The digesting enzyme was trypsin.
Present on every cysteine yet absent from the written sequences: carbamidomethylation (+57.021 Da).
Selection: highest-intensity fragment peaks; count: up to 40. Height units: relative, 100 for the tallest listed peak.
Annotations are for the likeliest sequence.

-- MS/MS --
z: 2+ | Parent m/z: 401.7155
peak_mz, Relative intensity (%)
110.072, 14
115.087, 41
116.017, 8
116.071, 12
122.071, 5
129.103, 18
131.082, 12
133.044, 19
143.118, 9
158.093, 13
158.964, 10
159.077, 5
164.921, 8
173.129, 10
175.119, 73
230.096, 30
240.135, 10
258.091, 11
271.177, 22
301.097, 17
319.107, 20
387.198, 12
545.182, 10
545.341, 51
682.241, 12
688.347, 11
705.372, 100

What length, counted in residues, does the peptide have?
Length: 7 residues.

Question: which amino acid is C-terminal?
R, that is, arginine.

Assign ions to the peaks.
705.372 y6, 175.119 y1, 545.341 y5, 230.096 a2, 271.177 y2-NH3, 319.107 int(CGT), 133.044 Imm-C(cam), 301.097 int(CGT-H2O), 158.093 y1-NH3, 131.082 int(GT-CO), 258.091 b2, 688.347 y6-NH3, 159.077 int(GT)

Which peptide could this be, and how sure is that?
PCGTVLR 0.90

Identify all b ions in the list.
b2.

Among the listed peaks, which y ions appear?
y1, y5 and y6.

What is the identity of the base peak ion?
The signal at m/z 705.372 corresponds to y6, namely the last 6 residues (CGTVLR), charge 1+.